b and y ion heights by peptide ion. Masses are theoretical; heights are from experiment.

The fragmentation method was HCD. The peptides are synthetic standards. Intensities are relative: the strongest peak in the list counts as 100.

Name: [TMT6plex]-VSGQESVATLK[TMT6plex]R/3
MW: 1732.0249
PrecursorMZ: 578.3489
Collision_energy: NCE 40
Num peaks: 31
175.119 94 y1
266.692 3 y2++
323.234 7 y3++
329.239 55 b1
373.758 9 y4++
409.276 10 y5++
416.271 30 b2
458.811 7 y6++
473.292 34 b3
502.327 41 y7++
532.377 8 y2
566.848 8 y8++
601.351 70 b4
630.877 7 y9++
645.461 8 y3
659.388 22 y10++
702.904 100 y11++
730.393 65 b5
746.509 17 y4
779.964 41 b11++
817.425 55 b6
817.546 25 y5
916.494 13 b7
987.531 14 b8
1003.646 24 y7
1088.578 10 b9
1132.689 16 y8
1201.663 4 b10
1260.747 3 y9
1317.769 6 y10
1404.801 18 y11

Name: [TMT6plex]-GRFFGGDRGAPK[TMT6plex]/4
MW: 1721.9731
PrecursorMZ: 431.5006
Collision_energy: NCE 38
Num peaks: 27
222.150 28 b2++
237.168 42 y2++
287.192 4 b1
295.684 2 b3++
369.218 2 b4++
374.872 16 b8+++
376.276 54 y1
379.248 28 y5++
393.879 4 b9+++
397.729 4 b5++
417.558 4 b10+++
443.293 2 b2
449.909 3 b11+++
465.272 15 y7++
473.328 97 y2
479.604 1 y11+++
483.753 57 b7++
493.783 100 y8++
544.366 5 y3
561.804 2 b8++
567.317 30 y9++
590.315 1 b9++
601.387 16 y4
625.833 1 b10++
640.851 12 y10++
674.360 4 b11++
966.500 2 b7

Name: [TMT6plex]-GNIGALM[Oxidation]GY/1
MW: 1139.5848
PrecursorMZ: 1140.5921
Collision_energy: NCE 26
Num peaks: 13
287.192 4 b1
386.138 3 y3
401.235 19 b2
499.222 2 y4
514.319 50 b3
571.340 27 b4
627.281 1 y6
642.377 74 b5
740.365 4 y7
755.461 100 b6
854.408 2 y8
902.497 40 b7
959.518 17 b8

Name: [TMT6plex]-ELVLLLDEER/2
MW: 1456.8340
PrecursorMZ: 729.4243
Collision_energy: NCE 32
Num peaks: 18
175.119 57 y1
304.162 91 y2
359.213 54 b1
433.204 100 y3
472.297 47 b2
548.231 11 y4
571.365 66 b3
661.315 13 y5
684.449 73 b4
774.399 22 y6
797.533 66 b5
887.483 40 y7
910.617 28 b6
986.552 28 y8
1025.644 79 b7
1099.636 42 y9
1154.687 36 b8
1283.730 19 b9

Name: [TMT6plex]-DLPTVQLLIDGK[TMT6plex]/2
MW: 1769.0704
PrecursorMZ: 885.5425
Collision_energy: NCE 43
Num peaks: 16
345.197 100 b1
376.276 7 y1
433.297 53 y2
458.281 31 b2
548.324 12 y3
555.334 6 b3
656.382 12 b4
661.408 8 y4
755.450 7 b5
774.492 6 y5
883.509 10 b6
887.576 3 y6
996.593 4 b7
1015.635 2 y7
1109.677 2 b8
1312.804 2 y10

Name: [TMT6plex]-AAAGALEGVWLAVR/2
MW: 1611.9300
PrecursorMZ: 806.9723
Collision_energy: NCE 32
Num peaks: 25
175.119 87 y1
274.187 8 y2
301.207 100 b1
345.224 14 y3
372.244 90 b2
443.282 75 b3
458.309 10 y4
500.303 29 b4
571.340 45 b5
644.388 16 y5
684.424 33 b6
800.478 60 y7
813.467 43 b7
870.488 28 b8
929.520 20 y8
969.557 54 b9
1042.604 18 y9
1113.641 11 y10
1155.636 14 b10
1170.663 43 y11
1241.700 34 y12
1268.720 11 b11
1312.737 45 y13
1339.757 12 b12
1438.826 11 b13

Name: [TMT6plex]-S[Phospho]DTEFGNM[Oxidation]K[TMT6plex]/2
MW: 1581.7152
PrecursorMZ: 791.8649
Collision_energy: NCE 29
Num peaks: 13
376.276 68 y1
397.169 59 b1
512.195 100 b2
523.311 16 y2
613.243 14 b3
694.376 71 y4
841.444 57 y5
889.354 31 b5
946.376 11 b6
970.487 19 y6
1060.419 12 b7
1071.534 70 y7
1186.561 29 y8

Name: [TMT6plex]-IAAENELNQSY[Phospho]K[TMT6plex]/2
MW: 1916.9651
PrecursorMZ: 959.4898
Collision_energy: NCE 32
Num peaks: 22
343.254 100 b1
376.276 50 y1
414.291 66 b2
485.328 45 b3
614.371 44 b4
619.305 22 y2
706.337 34 y3
728.414 25 b5
834.396 4 y4
857.457 42 b6
948.439 32 y5
970.541 30 b7
1061.523 23 y6
1084.584 18 b8
1190.566 6 y7
1212.642 11 b9
1299.674 6 b10
1304.609 15 y8
1433.651 4 y9
1504.688 14 y10
1542.704 7 b11
1575.725 20 y11

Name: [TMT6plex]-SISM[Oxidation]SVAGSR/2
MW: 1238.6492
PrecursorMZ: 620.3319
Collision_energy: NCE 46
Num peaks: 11
175.119 100 y1
262.151 11 y2
317.202 72 b1
319.172 12 y3
390.210 15 y4
430.286 38 b2
489.278 32 y5
517.318 40 b3
576.310 35 y6
664.354 7 b4
751.386 10 b5

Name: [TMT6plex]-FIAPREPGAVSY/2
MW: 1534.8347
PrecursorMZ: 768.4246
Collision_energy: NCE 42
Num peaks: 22
182.081 20 y1
269.113 19 y2
368.182 2 y3
377.239 64 b1
472.282 7 b6++
490.323 57 b2
520.808 1 b7++
549.319 8 b8++
561.360 100 b3
584.837 13 b9++
593.293 22 y6
658.413 5 b4
677.888 3 b11++
722.336 1 y7
814.514 3 b5
878.437 2 y8
943.556 3 b6
975.489 21 y9
1046.526 18 y10
1097.630 4 b8
1159.611 18 y11
1168.668 7 b9

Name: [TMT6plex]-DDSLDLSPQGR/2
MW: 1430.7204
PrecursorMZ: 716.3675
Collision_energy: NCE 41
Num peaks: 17
175.119 37 y1
232.140 8 y2
345.197 23 b1
360.199 1 y3
457.252 19 y4
460.224 40 b2
544.284 12 y5
547.256 22 b3
657.368 79 y6
660.340 16 b4
772.395 9 y7
775.367 100 b5
885.479 5 y8
888.451 22 b6
972.511 37 y9
975.483 21 b7
1087.538 19 y10

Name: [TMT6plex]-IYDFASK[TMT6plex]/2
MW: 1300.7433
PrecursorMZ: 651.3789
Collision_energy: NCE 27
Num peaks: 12
343.254 67 b1
376.276 13 y1
463.308 22 y2
506.318 19 b2
534.345 21 y3
621.345 100 b3
681.413 85 y4
768.413 9 b4
796.440 21 y5
839.450 10 b5
926.482 5 b6
959.504 51 y6